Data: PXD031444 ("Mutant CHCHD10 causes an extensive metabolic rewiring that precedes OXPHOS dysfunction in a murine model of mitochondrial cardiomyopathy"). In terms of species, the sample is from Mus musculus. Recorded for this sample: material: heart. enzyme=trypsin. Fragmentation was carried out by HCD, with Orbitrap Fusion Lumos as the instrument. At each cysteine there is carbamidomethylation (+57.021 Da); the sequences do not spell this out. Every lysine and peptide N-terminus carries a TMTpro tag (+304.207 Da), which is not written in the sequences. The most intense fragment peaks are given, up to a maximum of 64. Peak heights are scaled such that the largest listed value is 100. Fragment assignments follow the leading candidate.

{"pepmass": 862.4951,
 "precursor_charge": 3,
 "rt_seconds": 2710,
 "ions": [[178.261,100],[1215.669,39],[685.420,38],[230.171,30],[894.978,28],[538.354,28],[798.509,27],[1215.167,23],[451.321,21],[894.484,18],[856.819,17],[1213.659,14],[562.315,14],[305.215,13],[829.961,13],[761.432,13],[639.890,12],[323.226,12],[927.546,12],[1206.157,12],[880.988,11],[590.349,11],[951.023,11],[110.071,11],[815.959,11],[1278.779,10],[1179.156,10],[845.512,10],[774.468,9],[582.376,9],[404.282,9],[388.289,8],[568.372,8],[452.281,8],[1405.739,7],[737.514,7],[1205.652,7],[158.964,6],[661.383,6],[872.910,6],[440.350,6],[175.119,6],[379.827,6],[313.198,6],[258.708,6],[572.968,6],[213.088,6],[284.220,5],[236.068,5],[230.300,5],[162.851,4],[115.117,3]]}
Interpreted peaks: Imm-H (110.07); tag ion (305.22); y1 (451.32); y2 (538.35); b5^2+ (582.38); b6^2+ (639.89); y3 (685.42); b1 (737.51); b8^2+ (761.43); y4 (798.51); b9^2+ (829.96); prec-NH3^3+ (856.82); b10^2+ (894.48); b10^2+ isotope (894.98); y5 (927.55); b11^2+ (951.02); b6 (1278.78)
Top candidate: KQQGLDENHELFSK, probability 90%
Error: +7.9 ppm | Bond coverage: 9 of 13 | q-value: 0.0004 | Precursor neutral mass: 2584.463 Da | Residues the ladder does not order: Q2-L5, E7-N8